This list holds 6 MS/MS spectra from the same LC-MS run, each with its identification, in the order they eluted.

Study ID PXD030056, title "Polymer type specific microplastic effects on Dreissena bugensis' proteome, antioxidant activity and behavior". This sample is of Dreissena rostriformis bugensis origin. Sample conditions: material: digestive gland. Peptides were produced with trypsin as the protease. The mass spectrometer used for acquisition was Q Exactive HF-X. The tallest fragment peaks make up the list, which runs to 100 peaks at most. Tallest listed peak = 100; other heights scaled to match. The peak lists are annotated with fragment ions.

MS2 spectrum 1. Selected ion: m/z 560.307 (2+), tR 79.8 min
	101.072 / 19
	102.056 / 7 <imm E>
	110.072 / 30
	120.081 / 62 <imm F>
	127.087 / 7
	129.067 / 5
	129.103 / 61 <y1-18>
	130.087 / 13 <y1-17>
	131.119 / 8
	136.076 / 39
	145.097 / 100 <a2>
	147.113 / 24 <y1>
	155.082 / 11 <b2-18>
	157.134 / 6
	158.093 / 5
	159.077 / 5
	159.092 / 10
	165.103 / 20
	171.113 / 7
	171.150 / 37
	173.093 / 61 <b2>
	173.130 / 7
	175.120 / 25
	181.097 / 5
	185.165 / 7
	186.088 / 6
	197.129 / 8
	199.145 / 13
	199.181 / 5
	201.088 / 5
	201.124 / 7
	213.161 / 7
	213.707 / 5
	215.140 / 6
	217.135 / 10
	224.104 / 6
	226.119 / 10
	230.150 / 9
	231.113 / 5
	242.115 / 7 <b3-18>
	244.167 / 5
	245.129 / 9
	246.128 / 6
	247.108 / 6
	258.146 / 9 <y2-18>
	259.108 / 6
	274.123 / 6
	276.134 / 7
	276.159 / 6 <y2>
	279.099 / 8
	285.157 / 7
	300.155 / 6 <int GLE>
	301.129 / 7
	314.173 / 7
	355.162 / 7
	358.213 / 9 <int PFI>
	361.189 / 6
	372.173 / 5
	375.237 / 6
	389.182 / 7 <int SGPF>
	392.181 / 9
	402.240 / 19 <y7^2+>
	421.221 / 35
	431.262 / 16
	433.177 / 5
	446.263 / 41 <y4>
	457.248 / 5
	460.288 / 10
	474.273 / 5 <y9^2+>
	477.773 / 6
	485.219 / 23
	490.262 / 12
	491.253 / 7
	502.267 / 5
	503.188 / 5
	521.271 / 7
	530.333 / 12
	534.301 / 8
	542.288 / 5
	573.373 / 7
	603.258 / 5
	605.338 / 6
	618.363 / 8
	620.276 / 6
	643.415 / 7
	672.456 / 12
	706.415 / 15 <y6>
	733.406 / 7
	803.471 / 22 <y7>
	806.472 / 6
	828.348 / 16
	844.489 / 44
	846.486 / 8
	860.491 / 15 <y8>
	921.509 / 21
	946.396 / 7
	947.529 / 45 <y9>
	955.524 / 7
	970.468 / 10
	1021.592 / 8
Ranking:
#1 TASGPFIGLEK (very high, 99%)
Looks chimeric with: VVDYLVGQVK (2+), giving 199.145 -> b2, 314.173 -> b3, 431.262 -> y4, 530.333 -> y5, 643.415 -> y6, 921.509 -> y8

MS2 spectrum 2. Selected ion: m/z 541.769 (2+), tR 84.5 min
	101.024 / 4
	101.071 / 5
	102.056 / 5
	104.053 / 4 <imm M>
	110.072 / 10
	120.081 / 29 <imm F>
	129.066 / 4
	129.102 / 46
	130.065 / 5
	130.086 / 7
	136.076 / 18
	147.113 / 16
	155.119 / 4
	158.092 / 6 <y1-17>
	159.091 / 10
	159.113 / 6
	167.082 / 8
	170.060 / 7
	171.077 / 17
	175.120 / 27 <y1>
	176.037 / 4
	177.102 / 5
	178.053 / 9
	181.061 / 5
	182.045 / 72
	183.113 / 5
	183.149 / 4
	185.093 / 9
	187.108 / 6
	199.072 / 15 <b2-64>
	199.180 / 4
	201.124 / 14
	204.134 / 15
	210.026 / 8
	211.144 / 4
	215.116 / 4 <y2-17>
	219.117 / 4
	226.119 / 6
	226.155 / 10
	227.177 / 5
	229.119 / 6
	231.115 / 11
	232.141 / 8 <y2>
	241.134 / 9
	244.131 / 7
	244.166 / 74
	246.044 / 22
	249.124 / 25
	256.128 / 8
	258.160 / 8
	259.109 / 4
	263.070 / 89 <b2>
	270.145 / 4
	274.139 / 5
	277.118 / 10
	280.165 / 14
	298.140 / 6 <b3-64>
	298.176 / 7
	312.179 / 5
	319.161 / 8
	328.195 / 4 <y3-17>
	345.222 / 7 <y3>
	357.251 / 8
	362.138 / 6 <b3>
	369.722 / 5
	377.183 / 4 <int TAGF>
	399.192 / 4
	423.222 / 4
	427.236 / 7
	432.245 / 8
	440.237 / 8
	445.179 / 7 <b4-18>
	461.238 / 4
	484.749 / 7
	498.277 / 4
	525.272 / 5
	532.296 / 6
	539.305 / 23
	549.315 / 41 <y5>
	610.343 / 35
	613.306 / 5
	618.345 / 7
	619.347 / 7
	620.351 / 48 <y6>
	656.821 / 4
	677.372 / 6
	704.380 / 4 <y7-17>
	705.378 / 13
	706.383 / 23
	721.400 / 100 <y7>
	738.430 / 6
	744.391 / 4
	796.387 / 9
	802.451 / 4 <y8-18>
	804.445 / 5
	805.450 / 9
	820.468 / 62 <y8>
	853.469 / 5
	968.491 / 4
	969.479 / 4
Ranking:
#1 DM[Oxidation]VTAGFLGR (very high, 99%)
Looks chimeric with: EFVSSVLDGK (2+), giving 147.113 -> y1, 204.134 -> y2, 277.118 -> b2, 319.161 -> y3, 432.245 -> y4, 618.345 -> y6, 705.378 -> y7, 804.445 -> y8

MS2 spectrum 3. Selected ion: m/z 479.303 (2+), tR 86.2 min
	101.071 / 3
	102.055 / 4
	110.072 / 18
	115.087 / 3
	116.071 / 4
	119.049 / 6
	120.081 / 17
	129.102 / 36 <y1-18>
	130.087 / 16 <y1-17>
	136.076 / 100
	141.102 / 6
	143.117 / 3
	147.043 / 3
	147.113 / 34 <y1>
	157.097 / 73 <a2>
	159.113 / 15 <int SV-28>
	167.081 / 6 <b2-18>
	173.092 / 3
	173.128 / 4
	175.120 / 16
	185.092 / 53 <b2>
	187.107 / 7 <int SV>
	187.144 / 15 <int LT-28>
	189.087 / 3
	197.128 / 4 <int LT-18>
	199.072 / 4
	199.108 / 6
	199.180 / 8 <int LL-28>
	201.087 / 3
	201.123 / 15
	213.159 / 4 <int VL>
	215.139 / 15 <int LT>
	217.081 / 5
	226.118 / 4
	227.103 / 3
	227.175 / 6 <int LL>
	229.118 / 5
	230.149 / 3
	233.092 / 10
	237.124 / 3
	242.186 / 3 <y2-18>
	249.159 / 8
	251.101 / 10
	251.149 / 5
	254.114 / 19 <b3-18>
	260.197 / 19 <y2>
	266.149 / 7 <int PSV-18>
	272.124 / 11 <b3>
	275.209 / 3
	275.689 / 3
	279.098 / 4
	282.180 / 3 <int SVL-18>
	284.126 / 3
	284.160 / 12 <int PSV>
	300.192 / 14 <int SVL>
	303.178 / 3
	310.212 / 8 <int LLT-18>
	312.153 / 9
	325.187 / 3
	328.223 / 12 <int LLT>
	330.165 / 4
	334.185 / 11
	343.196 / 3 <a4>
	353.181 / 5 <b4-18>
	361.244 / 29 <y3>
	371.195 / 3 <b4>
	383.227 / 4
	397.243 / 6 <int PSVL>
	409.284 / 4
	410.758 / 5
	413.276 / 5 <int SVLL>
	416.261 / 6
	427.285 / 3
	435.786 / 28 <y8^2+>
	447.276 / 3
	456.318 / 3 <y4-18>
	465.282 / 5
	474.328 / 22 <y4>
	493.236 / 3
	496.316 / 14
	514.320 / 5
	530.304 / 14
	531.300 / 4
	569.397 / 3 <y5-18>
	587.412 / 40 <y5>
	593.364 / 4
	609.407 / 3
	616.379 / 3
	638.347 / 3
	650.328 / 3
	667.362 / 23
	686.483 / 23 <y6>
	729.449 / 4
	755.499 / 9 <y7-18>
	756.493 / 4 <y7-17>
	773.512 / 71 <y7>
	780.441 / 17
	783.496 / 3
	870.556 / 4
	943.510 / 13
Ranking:
#1 SPSVLLTLK (very high, 99%)

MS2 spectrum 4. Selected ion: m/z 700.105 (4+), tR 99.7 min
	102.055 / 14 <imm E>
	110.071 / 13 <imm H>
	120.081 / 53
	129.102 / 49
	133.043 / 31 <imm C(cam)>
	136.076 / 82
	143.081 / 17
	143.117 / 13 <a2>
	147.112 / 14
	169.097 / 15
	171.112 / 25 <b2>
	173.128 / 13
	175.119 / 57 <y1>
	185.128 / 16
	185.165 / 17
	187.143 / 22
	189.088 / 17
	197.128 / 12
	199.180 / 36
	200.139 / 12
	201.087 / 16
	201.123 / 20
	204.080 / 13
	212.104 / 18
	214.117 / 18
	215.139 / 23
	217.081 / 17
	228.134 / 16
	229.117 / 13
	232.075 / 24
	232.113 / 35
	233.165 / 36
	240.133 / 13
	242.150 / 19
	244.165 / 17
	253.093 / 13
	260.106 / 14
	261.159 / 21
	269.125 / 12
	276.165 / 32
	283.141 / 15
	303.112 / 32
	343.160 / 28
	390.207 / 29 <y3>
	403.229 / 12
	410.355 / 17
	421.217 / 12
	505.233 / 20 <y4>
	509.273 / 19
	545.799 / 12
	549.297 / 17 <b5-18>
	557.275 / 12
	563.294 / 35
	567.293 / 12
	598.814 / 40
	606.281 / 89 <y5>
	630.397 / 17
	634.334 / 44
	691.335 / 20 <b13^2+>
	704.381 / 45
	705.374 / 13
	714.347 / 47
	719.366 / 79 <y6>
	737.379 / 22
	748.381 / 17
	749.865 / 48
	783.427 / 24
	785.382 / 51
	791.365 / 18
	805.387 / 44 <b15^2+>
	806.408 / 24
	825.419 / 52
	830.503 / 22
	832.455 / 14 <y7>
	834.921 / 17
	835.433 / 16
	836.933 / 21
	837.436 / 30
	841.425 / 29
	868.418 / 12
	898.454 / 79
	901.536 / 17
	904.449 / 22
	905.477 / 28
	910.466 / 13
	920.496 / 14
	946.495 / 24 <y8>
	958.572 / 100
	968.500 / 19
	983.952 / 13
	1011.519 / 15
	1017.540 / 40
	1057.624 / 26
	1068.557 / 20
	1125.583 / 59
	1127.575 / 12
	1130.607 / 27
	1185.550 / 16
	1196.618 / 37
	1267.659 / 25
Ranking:
#1 VAMKHPAAVTTC[Carbamidomethyl]NLDLENLITDTNR (high, 90%)

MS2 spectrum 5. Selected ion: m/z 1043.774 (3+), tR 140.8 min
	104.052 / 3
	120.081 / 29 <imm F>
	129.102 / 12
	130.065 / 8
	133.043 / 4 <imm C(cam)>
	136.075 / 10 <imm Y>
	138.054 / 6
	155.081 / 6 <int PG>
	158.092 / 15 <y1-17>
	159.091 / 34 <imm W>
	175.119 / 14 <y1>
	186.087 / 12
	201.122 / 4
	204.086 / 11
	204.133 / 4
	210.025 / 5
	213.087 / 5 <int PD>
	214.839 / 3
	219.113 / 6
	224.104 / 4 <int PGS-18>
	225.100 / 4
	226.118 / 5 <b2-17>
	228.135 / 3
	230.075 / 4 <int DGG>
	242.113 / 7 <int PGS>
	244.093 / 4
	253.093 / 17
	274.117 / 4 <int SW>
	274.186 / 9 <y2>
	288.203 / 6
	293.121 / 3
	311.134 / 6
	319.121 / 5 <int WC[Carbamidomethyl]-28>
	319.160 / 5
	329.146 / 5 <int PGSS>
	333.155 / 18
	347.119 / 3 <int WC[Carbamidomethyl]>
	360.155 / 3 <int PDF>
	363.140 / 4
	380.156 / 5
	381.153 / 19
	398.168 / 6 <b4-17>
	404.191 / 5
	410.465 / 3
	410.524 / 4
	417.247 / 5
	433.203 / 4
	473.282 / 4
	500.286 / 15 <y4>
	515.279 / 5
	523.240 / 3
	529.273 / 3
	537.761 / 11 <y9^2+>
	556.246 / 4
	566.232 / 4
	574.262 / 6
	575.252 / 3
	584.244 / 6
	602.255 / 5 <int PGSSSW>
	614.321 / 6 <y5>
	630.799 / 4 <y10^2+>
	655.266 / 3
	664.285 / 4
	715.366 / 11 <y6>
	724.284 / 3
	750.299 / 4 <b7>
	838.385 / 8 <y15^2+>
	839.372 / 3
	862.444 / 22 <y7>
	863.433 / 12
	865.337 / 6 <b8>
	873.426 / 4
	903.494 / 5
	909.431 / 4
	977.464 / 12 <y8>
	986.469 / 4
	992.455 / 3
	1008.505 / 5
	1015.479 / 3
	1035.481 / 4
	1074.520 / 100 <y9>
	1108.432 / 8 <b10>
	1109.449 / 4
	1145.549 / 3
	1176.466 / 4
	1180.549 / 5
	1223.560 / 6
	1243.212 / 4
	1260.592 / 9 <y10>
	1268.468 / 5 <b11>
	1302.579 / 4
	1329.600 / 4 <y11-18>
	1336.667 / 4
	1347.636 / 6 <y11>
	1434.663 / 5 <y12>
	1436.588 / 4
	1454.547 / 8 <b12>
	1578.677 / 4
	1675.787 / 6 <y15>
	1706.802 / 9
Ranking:
#1 NKDGGDYDGWC[Carbamidomethyl]WPGSSSWPDFTNPEVR (very high, 99%)

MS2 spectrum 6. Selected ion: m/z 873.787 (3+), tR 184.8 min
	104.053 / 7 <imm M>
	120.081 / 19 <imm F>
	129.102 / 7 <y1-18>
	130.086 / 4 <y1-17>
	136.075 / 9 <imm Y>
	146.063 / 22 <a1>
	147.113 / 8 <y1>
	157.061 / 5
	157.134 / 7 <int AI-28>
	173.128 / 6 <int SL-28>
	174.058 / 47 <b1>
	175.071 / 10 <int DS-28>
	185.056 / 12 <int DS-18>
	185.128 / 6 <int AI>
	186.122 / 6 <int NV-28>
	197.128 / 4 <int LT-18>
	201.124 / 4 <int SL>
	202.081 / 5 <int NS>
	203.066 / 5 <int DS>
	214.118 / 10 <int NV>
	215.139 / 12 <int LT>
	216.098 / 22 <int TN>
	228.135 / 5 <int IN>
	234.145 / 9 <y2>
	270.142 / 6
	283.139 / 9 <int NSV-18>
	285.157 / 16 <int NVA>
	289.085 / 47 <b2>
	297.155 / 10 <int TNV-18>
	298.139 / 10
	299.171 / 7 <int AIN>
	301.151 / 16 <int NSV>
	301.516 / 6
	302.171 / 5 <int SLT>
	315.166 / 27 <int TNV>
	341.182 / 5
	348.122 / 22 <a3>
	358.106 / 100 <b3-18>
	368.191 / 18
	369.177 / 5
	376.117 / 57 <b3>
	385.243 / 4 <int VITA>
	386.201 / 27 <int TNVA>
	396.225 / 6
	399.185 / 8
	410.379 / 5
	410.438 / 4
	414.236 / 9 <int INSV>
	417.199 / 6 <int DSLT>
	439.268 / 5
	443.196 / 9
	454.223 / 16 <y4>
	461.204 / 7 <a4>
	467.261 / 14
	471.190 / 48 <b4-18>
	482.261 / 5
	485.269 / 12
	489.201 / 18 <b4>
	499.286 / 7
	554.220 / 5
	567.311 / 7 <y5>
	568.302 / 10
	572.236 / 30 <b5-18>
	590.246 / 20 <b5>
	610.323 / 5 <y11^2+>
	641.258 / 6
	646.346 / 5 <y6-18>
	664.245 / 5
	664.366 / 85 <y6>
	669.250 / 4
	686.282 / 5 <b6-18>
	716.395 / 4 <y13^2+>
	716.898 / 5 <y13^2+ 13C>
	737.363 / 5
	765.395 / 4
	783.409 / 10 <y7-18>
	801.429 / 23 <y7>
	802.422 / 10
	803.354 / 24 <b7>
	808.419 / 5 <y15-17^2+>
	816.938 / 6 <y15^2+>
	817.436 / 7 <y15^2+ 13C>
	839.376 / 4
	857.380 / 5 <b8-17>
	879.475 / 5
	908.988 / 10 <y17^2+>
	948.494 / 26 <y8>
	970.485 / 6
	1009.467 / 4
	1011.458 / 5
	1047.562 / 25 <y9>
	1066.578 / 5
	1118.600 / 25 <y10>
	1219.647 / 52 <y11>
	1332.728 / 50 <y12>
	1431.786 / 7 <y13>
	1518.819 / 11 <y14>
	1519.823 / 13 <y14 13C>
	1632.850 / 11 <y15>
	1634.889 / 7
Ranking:
#1 [Acetyl]-MDSLTNVAINSVITAVFHPIGYSK (very high, 99%)